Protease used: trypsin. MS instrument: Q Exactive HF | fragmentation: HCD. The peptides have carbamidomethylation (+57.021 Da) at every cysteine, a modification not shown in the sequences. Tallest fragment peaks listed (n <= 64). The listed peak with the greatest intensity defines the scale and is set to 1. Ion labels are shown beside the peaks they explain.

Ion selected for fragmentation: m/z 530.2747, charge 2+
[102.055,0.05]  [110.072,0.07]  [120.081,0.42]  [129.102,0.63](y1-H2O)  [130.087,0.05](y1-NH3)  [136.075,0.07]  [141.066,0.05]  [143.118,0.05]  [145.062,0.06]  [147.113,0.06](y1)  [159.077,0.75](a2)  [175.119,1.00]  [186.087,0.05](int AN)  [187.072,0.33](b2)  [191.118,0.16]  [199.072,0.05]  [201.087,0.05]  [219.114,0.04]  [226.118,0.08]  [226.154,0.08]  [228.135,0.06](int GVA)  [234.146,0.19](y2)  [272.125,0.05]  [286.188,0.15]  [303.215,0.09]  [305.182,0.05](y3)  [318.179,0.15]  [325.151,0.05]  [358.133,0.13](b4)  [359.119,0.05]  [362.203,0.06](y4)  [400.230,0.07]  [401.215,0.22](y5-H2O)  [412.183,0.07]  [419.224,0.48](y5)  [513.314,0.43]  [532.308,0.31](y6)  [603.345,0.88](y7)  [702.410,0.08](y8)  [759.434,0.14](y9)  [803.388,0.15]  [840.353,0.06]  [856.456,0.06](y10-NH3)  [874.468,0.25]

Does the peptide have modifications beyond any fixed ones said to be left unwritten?
Negative.

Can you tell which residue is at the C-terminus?
Lysine, symbol K.

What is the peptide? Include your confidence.
DANGVAIGGASK
Confidence: 0.99